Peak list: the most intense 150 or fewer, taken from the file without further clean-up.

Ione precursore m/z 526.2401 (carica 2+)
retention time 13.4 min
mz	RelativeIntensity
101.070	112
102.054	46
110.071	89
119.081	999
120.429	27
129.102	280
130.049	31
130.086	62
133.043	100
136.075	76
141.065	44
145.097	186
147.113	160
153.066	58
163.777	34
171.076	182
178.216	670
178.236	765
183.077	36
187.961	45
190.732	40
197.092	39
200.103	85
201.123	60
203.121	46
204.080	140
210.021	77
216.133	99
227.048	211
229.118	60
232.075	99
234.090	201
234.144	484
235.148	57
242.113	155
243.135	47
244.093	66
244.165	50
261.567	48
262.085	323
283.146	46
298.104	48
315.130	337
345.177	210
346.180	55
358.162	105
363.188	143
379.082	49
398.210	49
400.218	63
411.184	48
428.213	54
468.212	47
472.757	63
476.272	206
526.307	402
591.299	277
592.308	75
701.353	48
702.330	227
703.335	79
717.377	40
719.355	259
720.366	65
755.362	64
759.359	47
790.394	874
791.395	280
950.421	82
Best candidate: TC[+57.0215]AQDLESK, 0.99
Modified residues: carbamidomethylation on C2; Chemical formula: C41H70N12O18S; Calculated mass: 1050.4652 Da; Mass error: +0.4 ppm; Intensity explained: 48%; Bonds covered: 8 of 8; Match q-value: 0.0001; Measured neutral mass: 1050.466 Da; Stretches of unproven order: none
Explained peaks: 147.113 y1 | 234.144 y2 | 363.188 y3 | 476.272 y4 | 591.299 y5 | 719.355 y6 | 790.394 y7 | 950.421 y8 | 262.085 b2 | 129.102 y1-H2O | 130.086 y1-NH3 | 216.133 y2-H2O | 345.177 y3-H2O | 701.353 y6-H2O | 702.330 y6-NH3 | 234.090 a2 | 315.130 internal AQD | 358.162 internal DLE | 428.213 internal AQDL | 101.070 immonium Q | 102.054 immonium E | 133.043 immonium C(cam) | 235.148 y2 M+1 | 346.180 y3-H2O M+1 | 703.335 y6-NH3 M+1 | 791.395 y7 M+1

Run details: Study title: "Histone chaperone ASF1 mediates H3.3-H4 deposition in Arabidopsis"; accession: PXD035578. Origin (species): Arabidopsis thaliana. Conditions of this sample: strain: Col-0; method: IP-MS, 140 min gradient, Orbitrap. Protease for the digest: trypsin. Which fragmentation method? HCD.